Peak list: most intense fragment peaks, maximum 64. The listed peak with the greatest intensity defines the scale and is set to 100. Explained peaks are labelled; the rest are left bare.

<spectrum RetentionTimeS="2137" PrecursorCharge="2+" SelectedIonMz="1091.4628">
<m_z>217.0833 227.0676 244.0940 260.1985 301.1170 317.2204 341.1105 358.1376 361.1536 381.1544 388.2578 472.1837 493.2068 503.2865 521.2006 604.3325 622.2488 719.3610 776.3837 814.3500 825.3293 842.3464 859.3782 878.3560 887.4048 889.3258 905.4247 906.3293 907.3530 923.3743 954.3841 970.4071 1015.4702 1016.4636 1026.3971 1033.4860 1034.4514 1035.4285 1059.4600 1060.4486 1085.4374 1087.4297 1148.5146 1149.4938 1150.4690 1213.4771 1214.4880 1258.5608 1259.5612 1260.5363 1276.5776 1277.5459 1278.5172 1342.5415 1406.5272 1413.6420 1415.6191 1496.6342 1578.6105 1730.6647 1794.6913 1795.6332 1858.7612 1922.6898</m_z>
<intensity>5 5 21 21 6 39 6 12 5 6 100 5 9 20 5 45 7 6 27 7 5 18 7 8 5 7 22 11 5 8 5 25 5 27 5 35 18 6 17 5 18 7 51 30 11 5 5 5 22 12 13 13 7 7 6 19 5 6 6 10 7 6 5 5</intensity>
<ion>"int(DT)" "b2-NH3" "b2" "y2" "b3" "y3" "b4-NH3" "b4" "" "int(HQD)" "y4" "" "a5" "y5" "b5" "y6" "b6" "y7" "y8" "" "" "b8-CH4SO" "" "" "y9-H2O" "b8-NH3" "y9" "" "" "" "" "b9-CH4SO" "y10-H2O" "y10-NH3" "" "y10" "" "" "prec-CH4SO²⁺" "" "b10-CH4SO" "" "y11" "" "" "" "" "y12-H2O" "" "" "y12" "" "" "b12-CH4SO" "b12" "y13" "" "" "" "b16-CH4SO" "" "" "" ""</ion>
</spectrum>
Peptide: DQGGYTM(ox)HQDQEGDTDAGLK
Confidence in the match: near certain
Calculated mass: 2180.8917 Da
Bonds covered: 17 of 19
Protein: Microtubule-associated protein tau (MAPT, P10636)
Protein positions: 25-44
Order taken from the database: D1-Q2, L19-K20

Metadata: The origin of the sample is Homo sapiens. Recorded for this sample: material: postmortem brain; clinical group: progressive supranuclear palsy; treatment: pull-down with T18 anti-misfolded tau antibody. The sample was digested using trypsin. Spectra from Q Exactive, fragmentation method HCD.